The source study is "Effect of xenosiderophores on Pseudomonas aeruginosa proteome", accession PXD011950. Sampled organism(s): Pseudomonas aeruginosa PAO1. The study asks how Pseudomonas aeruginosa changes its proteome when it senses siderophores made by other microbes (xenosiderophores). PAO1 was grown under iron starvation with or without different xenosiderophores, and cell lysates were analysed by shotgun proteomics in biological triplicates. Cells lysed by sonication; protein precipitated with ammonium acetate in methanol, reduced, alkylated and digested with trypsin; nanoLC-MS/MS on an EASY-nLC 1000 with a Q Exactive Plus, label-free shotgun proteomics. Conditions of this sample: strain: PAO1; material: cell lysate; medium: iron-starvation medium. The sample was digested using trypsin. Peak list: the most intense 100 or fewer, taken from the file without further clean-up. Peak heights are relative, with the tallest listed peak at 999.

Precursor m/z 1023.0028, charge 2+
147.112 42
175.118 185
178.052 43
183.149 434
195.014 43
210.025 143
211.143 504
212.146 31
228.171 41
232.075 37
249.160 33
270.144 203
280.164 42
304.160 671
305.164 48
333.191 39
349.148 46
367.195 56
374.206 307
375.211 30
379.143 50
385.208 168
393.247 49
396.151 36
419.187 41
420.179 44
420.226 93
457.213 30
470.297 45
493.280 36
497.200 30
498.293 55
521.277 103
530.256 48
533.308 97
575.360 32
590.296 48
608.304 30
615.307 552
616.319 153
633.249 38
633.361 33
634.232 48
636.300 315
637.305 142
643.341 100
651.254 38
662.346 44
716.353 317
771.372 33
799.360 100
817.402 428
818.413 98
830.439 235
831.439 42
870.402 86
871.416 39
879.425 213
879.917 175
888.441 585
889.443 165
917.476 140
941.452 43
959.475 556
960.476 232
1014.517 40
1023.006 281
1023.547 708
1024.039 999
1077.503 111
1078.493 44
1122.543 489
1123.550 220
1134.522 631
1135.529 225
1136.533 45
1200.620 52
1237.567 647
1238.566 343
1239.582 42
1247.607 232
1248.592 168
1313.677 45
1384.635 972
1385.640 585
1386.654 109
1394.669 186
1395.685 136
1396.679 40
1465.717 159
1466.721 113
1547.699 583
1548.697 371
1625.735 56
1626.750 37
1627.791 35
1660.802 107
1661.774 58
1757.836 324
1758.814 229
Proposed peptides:
#1 SSLPLYFDYAATTPVDER: very likely
Monoisotopic mass: 2043.9789 Da; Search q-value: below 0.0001; Protein match: cysteine desulfurase (PA2062, Q9I253); Measured neutral mass: 2043.991 Da; Residues whose order the peaks leave open: S1-L3, P14-V15
Assigned peaks: 175.118 (y1) | 183.149 (LP-CO internal) | 211.143 (LP internal) | 212.146 (LP internal isotope) | 270.144 (b3-H2O) | 304.160 (y2) | 305.164 (y2 isotope) | 367.195 (b4-H2O) | 374.206 (PLY internal) | 375.211 (PLY internal isotope) | 385.208 (b4) | 419.187 (y3) | 470.297 (a5) | 497.200 (FDYA internal) | 498.293 (b5) | 521.277 (PLYF internal) | 615.307 (y5) | 636.300 (PLYFD internal) | 637.305 (PLYFD internal isotope) | 643.341 (b6-H2O) | 716.353 (y6) | 799.360 (PLYFDY internal) | 817.402 (y7) | 879.425 (y15 2+) | 888.441 (y8) | 889.443 (y8 isotope) | 959.475 (y9) | 960.476 (y9 isotope) | 1122.543 (y10) | 1123.550 (y10 isotope) | 1237.567 (y11) | 1238.566 (y11 isotope) | 1384.635 (y12) | 1385.640 (y12 isotope) | 1386.654 (y12 2nd isotope) | 1547.699 (y13) | 1548.697 (y13 isotope) | 1660.802 (y14) | 1757.836 (y15)
Likely interfering peptide: FSNAC[Carbamidomethyl]AFLGC[Carbamidomethyl]SPAELSWK, charge 2, m/z 1022.96; its peaks: 147.112 (y1) | 333.191 (y2) | 349.148 (b3) | 420.226 (y3) | 533.308 (y4) | 651.254 (b6) | 662.346 (y5) | 830.439 (y7) | 917.476 (y8) | 1077.503 (y9) | 1134.522 (y10) | 1247.607 (y11) | 1394.669 (y12) | 1465.717 (y13) | 1625.735 (y14)